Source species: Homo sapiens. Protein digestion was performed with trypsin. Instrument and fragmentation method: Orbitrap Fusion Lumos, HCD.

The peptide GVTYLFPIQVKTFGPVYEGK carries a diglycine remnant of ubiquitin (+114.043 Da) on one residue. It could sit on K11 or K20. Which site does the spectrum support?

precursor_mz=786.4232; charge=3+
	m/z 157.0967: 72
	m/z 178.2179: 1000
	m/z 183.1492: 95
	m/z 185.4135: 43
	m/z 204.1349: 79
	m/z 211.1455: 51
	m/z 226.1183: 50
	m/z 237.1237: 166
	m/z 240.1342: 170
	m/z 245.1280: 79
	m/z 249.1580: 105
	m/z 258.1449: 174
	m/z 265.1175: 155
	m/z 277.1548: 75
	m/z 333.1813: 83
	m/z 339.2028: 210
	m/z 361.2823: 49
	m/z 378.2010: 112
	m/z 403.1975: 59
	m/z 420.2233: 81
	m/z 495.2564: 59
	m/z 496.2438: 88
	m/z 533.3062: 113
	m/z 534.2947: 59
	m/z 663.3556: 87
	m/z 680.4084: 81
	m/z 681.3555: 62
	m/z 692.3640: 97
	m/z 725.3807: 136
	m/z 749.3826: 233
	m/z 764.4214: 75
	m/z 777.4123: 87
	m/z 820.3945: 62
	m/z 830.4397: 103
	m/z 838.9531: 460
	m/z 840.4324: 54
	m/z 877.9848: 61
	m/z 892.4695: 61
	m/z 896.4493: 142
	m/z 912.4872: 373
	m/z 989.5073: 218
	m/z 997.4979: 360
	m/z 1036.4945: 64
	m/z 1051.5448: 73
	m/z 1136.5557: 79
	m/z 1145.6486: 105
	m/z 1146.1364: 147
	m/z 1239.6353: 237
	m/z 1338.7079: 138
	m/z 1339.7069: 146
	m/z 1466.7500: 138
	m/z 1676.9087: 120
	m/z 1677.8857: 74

It sits on K11: GVTYLFPIQVK(+114.04)TFGPVYEGK. y(7) at 749.3826, y(8) at 896.4493 and y(9) at 997.4979: consistent with K11, not with K20.

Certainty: secure, 99%
Fragment ions:
  157.0967 b(2)
  183.1492 internal-PI-CO
  204.1349 y(2)
  211.1455 internal-PI
  237.1237 internal-TY-CO
  240.1342 b(3)-H2O
  245.1280 internal-FP
  249.1580 internal-YL-CO
  258.1449 b(3)
  265.1175 internal-TY
  277.1548 internal-YL
  333.1813 y(3)
  339.2028 internal-PIQ
  378.2010 internal-TYL
  403.1975 b(4)-H2O
  496.2438 y(4)
  534.2947 b(5)
  663.3556 b(6)-H2O
  680.4084 internal-PIQVK(+114.04)
  681.3555 b(6)
  692.3640 y(6)
  725.3807 y(12)-NH3^2
  749.3826 y(7)
  830.4397 y(14)-NH3^2
  838.9531 y(14)^2
  896.4493 y(8)
  912.4872 y(15)^2
  997.4979 y(9)
  1239.6353 y(10)
  1338.7079 y(11)
  1339.7069 y(11) M+1
  1466.7500 y(12)
  1676.9087 y(14)